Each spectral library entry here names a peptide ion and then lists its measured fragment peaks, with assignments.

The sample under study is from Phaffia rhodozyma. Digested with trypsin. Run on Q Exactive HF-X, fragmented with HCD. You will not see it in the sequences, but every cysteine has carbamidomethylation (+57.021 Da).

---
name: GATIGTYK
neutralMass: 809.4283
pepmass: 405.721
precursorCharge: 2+
mz: [110.071,116.071,120.081,129.066,129.102,130.086,136.076,138.066,143.118,145.097,147.113,149.023,157.097,158.092,169.133,173.129,175.119,178.135,187.144,197.128,209.140,211.132,212.103,215.138,217.137,218.500,223.063,223.155,230.113,244.165,245.131,246.181,251.103,251.150,256.877,294.952,297.192,300.062,310.176,342.157,353.200,370.151,383.215,387.178,388.160,398.240,450.234,468.245,492.255,495.293,531.288,559.370,563.337,564.340,566.329,577.277,578.266,581.329,597.346,672.453,682.378,712.567,713.627,715.197]
abundance: [703,86,281,138,549,429,283,71,127,79,663,105,94,139,326,71,999,66,637,85,75,84,94,159,280,82,68,260,66,66,159,102,189,222,71,80,157,128,155,132,102,308,95,275,126,215,79,444,199,274,99,117,130,161,136,205,78,242,398,137,235,67,72,66]
ion: [null,null,null,"b_2","y_1-H2O","y_1-NH3","imm(Y)",null,null,null,"y_1",null,null,null,null,null,null,null,null,null,null,null,"b_3-H2O",null,null,null,null,null,"b_3",null,null,null,null,null,null,null,null,null,"y_2",null,null,null,null,null,null,null,"y_4-H2O","y_4",null,null,null,null,null,null,null,null,null,"y_5",null,null,"y_6",null,null,null]
Certainty: 99%

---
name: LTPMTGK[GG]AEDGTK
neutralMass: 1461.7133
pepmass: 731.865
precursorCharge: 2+
mz: [129.102,130.086,142.123,147.113,153.102,159.091,169.134,187.144,191.085,201.106,209.092,215.139,218.142,219.080,229.100,257.459,261.155,274.187,294.181,294.902,295.522,305.181,330.148,341.999,342.774,401.249,401.469,402.362,420.209,447.235,478.624,478.919,500.282,510.752,549.252,567.775,576.270,577.885,579.426,587.315,615.792,620.288,624.798,629.307,658.351,675.325,680.314,712.615,713.661,714.358,715.241,715.479,723.350,905.074,905.407,919.450,944.411,1020.495,1102.484,1151.537,1177.910,1178.515,1182.379,1248.586]
abundance: [90,34,63,71,138,40,34,181,30,196,28,129,30,45,200,28,90,35,43,28,34,158,97,29,31,30,32,33,71,81,33,30,35,40,47,63,44,34,35,44,211,87,999,46,84,92,43,30,33,80,35,28,47,32,34,154,60,390,29,68,39,28,40,152]
ion: ["y_1-H2O","y_1-NH3",null,"y_1",null,null,null,"a_2",null,"int PM-CO",null,"b_2",null,null,"int PM",null,null,null,"b_3-H2O",null,null,"y_3","int TPM",null,null,null,null,null,"y_4",null,null,null,null,"y_9++","y_5",null,"y_10++",null,null,null,"y_11-H2O++","y_6","y_11++","int PMTGK[GG]",null,"y_12++",null,null,null,null,null,null,"precursor-NH3++",null,null,"y_8",null,"y_9",null,"y_10",null,null,null,"y_11"]
Certainty: 99%

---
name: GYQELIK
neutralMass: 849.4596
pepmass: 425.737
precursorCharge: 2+
mz: [110.072,115.050,120.081,129.102,130.086,132.081,136.070,136.076,147.113,158.092,160.376,175.119,181.097,185.165,186.087,187.087,187.144,193.097,213.160,216.098,221.092,221.128,223.155,225.924,228.134,233.165,243.134,246.124,251.150,258.108,260.197,274.119,283.140,288.202,294.181,332.095,335.149,353.181,354.165,359.239,371.192,373.142,373.279,375.235,376.544,385.640,394.155,396.223,403.160,416.298,474.267,475.288,502.323,521.279,577.276,589.310,602.340,612.370,613.354,622.356,630.382,637.329,715.422,750.413]
abundance: [200,53,470,137,126,62,39,691,261,57,41,218,47,275,52,43,94,999,52,75,78,48,97,39,68,45,39,109,108,91,115,65,39,52,57,39,42,70,47,104,121,94,70,52,39,40,58,40,109,47,68,62,93,57,153,40,99,103,279,154,291,316,50,66]
ion: [null,null,null,"y_1-H2O","y_1-NH3",null,null,"imm(Y)","y_1",null,null,null,null,null,null,null,null,"a_2",null,null,"b_2",null,null,null,null,null,null,null,null,null,"y_2",null,null,null,null,null,null,"int QEL-H2O",null,null,"int QEL",null,"y_3",null,null,null,null,null,null,null,null,null,"y_4",null,null,null,null,"y_5-H2O","y_5-NH3",null,"y_5",null,null,null]
Certainty: 98%

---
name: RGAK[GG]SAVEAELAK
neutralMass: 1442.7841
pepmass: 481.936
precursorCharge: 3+
mz: [110.072,119.049,120.081,129.066,129.102,130.065,130.086,136.076,141.102,147.044,147.113,159.092,170.060,175.119,183.113,187.144,193.098,218.150,221.092,228.135,243.108,255.148,272.175,278.153,300.171,302.193,313.114,314.099,329.193,331.126,331.234,350.215,355.209,378.727,405.213,432.245,433.249,464.193,470.276,480.212,506.214,518.273,520.239,527.305,531.314,589.260,590.261,591.244,607.268,608.270,640.338,657.380,660.355,664.282,681.335,685.375,707.337,718.300,736.315,748.362,759.426,777.367,923.472,924.475]
abundance: [79,79,102,71,450,82,157,999,71,71,352,226,107,86,84,202,73,143,105,77,106,285,426,450,90,181,85,74,80,73,75,95,97,175,76,72,75,77,99,269,83,85,110,87,182,103,140,250,159,328,68,68,310,721,159,164,132,94,346,76,169,232,68,82]
ion: [null,null,null,null,"y_1-H2O",null,"y_1-NH3",null,null,null,"y_1",null,null,null,null,null,null,"y_2",null,null,null,"b_4-H2O++",null,null,null,null,null,null,null,null,"y_3",null,null,null,null,null,null,null,null,null,null,null,null,"b_4","y_5",null,null,null,null,null,"b_12-H2O++","a_6","y_6",null,null,"b_6",null,null,null,null,"y_7",null,null,null]
Certainty: 99%

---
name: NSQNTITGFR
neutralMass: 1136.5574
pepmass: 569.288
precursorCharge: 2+
mz: [120.081,129.102,130.065,130.086,136.076,142.110,143.118,147.113,170.105,171.114,174.087,175.086,175.119,187.144,202.082,215.139,216.098,257.161,258.144,275.171,281.128,288.171,299.139,307.143,313.113,316.165,330.141,379.209,388.255,429.091,452.668,459.743,473.117,480.256,485.272,493.207,502.298,503.226,509.712,518.717,536.092,537.724,539.191,540.194,593.340,606.292,694.388,706.195,707.339,746.225,776.236,791.404,804.357,808.431,818.291,821.382,874.322,892.331,904.331,921.339,922.344,936.489,1005.442,1033.504]
abundance: [78,131,106,105,38,209,165,215,83,57,76,58,64,999,77,205,75,51,81,47,39,86,161,193,41,117,53,95,57,41,40,49,64,246,40,174,72,130,41,61,69,45,83,104,137,99,143,42,120,41,64,49,78,246,40,299,106,45,83,38,145,82,59,57]
ion: ["imm(F)",null,null,null,null,null,null,null,null,null,"a_2",null,"y_1",null,"b_2",null,null,null,null,null,null,"y_5-H2O++",null,null,"b_3-NH3",null,"b_3","y_3",null,null,null,"y_8-H2O++",null,"y_4",null,null,null,null,null,null,null,null,null,null,"y_5",null,"y_6",null,null,null,null,"y_7-NH3",null,"y_7",null,null,null,null,null,null,null,"y_8",null,null]
Certainty: 99%